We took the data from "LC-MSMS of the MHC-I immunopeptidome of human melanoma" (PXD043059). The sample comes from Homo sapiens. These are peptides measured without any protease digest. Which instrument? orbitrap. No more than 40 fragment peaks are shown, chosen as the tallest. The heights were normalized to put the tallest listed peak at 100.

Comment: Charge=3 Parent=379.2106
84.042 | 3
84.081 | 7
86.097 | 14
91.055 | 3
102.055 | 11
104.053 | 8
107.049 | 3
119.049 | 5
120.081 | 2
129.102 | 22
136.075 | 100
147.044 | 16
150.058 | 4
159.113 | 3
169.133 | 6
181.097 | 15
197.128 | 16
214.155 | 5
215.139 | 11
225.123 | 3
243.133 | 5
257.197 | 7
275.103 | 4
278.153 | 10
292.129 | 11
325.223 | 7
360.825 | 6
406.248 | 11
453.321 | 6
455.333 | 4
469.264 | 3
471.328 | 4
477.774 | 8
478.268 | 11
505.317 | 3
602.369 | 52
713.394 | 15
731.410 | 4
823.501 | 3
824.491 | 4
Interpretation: YQIEPVKKM
Conf.: near certain
Molecular formula: C52H86N12O14S; Theoretical neutral mass: 1134.6107 Da; Mass error: -0.7 ppm; Share of listed intensity explained: 77%; Bonds covered: 7 of 8; Protein match: Kelch-like protein 7 (KLHL7, Q8IXQ5); Location: 124-132; Taxon: Homo sapiens; Order not fixed by the main ion series: Y1-Q2
Annotated peaks: 150.058 (y1) | 278.153 (y2) | 406.248 (y3) | 505.317 (y4) | 602.369 (y5) | 731.410 (y6) | 292.129 (b2) | 713.394 (y6-H2O) | 477.774 (y8-H2O++) | 478.268 (y8-NH3++) | 275.103 (b2-NH3) | 169.133 (int. PV-CO) | 197.128 (int. PV) | 215.139 (int. IE-CO) | 225.123 (int. IE-H2O) | 243.133 (int. IE) | 257.197 (int. KK) | 325.223 (int. PVK) | 453.321 (int. PVKK) | 84.081 (imm K-NH3) | 86.097 (imm L/I) | 102.055 (imm E) | 104.053 (imm M) | 136.075 (imm Y)